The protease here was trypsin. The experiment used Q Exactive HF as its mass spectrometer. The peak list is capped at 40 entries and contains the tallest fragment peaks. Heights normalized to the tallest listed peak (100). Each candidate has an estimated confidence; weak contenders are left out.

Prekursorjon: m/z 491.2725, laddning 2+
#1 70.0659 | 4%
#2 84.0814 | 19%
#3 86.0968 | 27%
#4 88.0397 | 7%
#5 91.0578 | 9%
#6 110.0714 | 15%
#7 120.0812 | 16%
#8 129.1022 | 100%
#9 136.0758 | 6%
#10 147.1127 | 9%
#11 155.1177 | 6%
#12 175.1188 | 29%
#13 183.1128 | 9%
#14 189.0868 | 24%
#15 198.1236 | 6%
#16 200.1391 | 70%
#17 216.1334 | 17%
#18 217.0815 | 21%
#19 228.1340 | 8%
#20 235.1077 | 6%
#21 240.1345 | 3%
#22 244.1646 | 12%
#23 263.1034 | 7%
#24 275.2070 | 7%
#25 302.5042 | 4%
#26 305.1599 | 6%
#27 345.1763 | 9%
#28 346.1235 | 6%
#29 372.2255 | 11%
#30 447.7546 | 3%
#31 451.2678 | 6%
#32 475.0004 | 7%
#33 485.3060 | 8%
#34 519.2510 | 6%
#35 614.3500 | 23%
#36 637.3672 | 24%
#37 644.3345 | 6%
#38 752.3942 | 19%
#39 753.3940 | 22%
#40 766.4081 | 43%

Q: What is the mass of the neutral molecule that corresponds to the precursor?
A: 980.530 Da, where the mass equals 2 times (m/z − 1.00728).

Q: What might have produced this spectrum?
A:
- SKESVLYR, very strong

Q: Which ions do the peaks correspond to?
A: y1 = 175.1188; y3 = 451.2678; y5 = 637.3672; y6 = 766.4081; y7^2 = 447.7546; b2 = 216.1334; b3 = 345.1763; b2-H2O = 198.1236; K-NH3 immonium = 84.0814; L/I immonium = 86.0968; Y immonium = 136.0758

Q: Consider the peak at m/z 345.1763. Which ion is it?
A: The peak at m/z 345.1763 is b3: the first 3 residues (SKE), charge 1+.